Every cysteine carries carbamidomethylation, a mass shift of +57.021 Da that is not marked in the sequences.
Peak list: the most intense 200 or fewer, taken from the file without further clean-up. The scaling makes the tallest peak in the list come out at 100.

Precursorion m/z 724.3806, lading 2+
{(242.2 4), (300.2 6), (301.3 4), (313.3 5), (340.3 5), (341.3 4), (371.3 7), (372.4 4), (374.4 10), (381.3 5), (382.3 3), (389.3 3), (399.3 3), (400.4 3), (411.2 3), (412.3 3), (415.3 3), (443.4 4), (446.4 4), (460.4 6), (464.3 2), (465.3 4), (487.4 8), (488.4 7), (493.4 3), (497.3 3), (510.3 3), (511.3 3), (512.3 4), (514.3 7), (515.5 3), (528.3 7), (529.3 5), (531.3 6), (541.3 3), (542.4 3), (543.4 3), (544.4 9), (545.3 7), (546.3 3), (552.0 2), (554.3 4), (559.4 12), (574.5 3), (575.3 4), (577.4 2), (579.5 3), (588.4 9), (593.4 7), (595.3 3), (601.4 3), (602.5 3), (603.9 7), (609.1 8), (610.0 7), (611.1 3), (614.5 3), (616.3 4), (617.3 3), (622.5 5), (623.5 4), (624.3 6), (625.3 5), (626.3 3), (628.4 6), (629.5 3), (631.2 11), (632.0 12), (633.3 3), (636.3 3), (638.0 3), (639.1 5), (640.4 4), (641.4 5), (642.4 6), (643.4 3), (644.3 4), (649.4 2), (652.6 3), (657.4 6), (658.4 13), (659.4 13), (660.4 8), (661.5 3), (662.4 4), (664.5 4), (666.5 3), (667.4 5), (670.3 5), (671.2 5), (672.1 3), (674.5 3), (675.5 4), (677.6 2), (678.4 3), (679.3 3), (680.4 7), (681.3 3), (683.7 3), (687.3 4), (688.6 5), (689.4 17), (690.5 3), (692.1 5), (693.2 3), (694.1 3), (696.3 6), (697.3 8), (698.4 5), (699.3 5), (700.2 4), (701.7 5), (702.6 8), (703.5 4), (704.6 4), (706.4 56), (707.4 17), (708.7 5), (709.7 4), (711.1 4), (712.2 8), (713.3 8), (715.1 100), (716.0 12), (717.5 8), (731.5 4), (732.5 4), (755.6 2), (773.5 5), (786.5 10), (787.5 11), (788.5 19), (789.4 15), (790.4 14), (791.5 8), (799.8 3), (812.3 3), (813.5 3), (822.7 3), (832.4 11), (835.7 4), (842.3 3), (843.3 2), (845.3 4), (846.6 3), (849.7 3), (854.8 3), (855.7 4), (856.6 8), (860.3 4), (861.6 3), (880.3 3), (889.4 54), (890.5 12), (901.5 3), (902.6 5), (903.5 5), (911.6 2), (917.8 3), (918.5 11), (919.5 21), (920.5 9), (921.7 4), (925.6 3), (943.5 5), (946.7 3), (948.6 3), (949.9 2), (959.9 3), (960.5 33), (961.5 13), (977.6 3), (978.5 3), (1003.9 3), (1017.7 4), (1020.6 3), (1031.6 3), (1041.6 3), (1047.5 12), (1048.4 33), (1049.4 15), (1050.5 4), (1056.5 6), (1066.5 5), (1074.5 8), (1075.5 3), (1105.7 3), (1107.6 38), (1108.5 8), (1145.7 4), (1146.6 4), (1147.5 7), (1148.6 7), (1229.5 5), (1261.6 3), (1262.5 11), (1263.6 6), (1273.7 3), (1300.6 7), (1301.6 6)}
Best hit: LGAVFAGDETIAQR
Match confidence: firm
Formula: C63H102N18O21
Precursor error: -0.0 ppm
Backbone bonds with an ion: 11 of 13
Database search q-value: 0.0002
Source protein: 39S ribosomal protein L1, mitochondrial (A0A8W8MFF3)
Observed mass: 1446.747 Da
Matched peaks: y3+ = 374.4, y4+ = 487.4, y5+ = 588.4, y7+ = 832.4, y8+ = 889.4, y9+ = 960.5, y10+ = 1107.6, b3+ = 242.2, b6+ = 559.4, b7+ = 616.3, b8+ = 731.5, b11+ = 1074.5, b12+ = 1145.7, b13+ = 1273.7, b6-H2O+ = 541.3, b8-H2O+ = 713.3, b11-H2O+ = 1056.5, a4+ = 313.3, a6+ = 531.3, precursor-H2O++ = 715.1, y8+ isotope = 890.5, b11+ isotope = 1075.5, y10+ isotope = 1108.5

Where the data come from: The sample was taken from Magallana gigas. Enzyme used for proteolysis: trypsin. The fragment scans are low resolution (about ±0.5 m/z).